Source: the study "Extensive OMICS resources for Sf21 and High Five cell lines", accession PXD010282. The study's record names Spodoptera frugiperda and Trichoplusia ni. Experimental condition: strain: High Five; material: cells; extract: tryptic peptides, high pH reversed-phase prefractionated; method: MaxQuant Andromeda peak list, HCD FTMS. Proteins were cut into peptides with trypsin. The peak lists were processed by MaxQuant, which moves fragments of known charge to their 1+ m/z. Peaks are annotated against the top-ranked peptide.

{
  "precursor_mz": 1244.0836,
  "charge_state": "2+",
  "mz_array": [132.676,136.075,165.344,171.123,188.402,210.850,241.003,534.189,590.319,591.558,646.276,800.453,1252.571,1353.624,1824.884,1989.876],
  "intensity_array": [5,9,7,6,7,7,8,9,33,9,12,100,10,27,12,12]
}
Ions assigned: 590.319 y5 | 800.453 y7 | 1252.571 y10 | 1353.624 y11 | 534.189 b5-NH3 | 646.276 b6-H2O | 136.075 Imm-Y
Peptide: EGSYNIVEEITC(cam)YEPITQDVK
Reliability: 60%
Runners-up: none in contention